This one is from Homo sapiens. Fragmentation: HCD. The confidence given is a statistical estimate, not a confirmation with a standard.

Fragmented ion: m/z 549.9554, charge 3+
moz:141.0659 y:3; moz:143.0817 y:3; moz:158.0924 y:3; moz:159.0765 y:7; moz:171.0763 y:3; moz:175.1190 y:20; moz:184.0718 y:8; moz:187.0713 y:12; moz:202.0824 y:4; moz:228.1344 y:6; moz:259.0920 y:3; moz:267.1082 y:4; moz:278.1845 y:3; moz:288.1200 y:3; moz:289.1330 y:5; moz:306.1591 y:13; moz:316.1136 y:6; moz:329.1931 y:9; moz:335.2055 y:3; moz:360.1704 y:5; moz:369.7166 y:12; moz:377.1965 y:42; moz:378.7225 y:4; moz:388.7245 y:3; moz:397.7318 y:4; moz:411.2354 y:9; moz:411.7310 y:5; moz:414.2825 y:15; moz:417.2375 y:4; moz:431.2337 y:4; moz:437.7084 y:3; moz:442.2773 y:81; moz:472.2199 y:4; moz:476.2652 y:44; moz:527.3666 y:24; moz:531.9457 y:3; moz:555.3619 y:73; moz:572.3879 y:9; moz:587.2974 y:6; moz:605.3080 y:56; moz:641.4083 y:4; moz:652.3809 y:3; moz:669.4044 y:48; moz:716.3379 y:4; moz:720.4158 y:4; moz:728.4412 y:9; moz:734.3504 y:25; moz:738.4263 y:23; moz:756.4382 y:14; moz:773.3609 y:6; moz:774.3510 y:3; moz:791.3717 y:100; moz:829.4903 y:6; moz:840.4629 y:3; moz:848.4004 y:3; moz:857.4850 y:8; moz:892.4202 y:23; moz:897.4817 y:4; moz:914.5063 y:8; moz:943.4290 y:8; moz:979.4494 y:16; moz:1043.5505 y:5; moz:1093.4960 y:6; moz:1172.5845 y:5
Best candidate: RTALINSTGEEVAMR
Posterior probability: 99%
Modified residues: none
Theoretical neutral mass: 1646.8410 Da
Error: +2.0 ppm
Intensity explained: 92%
Protein match: Prelamin-A/C (LMNA, P02545)
Protein positions: 527-541
Organism: Homo sapiens
Residues the ladder does not order: R1-A3
Peaks accounted for:
moz:141.0659 y:3 ion:int. TG-H2O; moz:143.0817 y:3 ion:none; moz:158.0924 y:3 ion:y1-NH3; moz:159.0765 y:7 ion:int. TG; moz:171.0763 y:3 ion:none; moz:175.1190 y:20 ion:y1; moz:184.0718 y:8 ion:int. NS-H2O; moz:187.0713 y:12 ion:int. GE; moz:202.0824 y:4 ion:int. NS; moz:228.1344 y:6 ion:int. IN; moz:259.0920 y:3 ion:int. EE; moz:267.1082 y:4 ion:none; moz:278.1845 y:3 ion:b5(2+); moz:288.1200 y:3 ion:int. TGE; moz:289.1330 y:5 ion:y2-NH3; moz:306.1591 y:13 ion:y2; moz:316.1136 y:6 ion:int. GEE; moz:329.1931 y:9 ion:b3; moz:335.2055 y:3 ion:b6(2+); moz:360.1704 y:5 ion:y3-NH3; moz:369.7166 y:12 ion:b7-H2O(2+); moz:377.1965 y:42 ion:y3; moz:378.7225 y:4 ion:b7(2+); moz:388.7245 y:3 ion:none; moz:397.7318 y:4 ion:none; moz:411.2354 y:9 ion:none; moz:411.7310 y:5 ion:none; moz:414.2825 y:15 ion:a4; moz:417.2375 y:4 ion:none; moz:431.2337 y:4 ion:none; moz:437.7084 y:3 ion:y8-H2O(2+); moz:442.2773 y:81 ion:b4; moz:472.2199 y:4 ion:none; moz:476.2652 y:44 ion:y4; moz:527.3666 y:24 ion:a5; moz:531.9457 y:3 ion:none; moz:555.3619 y:73 ion:b5; moz:572.3879 y:9 ion:none; moz:587.2974 y:6 ion:y5-H2O; moz:605.3080 y:56 ion:y5; moz:641.4083 y:4 ion:a6; moz:652.3809 y:3 ion:b6-NH3; moz:669.4044 y:48 ion:b6; moz:716.3379 y:4 ion:y6-H2O; moz:720.4158 y:4 ion:none; moz:728.4412 y:9 ion:a7; moz:734.3504 y:25 ion:y6; moz:738.4263 y:23 ion:b7-H2O; moz:756.4382 y:14 ion:b7; moz:773.3609 y:6 ion:y7-H2O; moz:774.3510 y:3 ion:y7-NH3; moz:791.3717 y:100 ion:y7; moz:829.4903 y:6 ion:a8; moz:840.4629 y:3 ion:b8-NH3; moz:848.4004 y:3 ion:none; moz:857.4850 y:8 ion:b8; moz:892.4202 y:23 ion:y8; moz:897.4817 y:4 ion:b9-NH3; moz:914.5063 y:8 ion:b9; moz:943.4290 y:8 ion:none; moz:979.4494 y:16 ion:y9; moz:1043.5505 y:5 ion:b10; moz:1093.4960 y:6 ion:y10; moz:1172.5845 y:5 ion:b11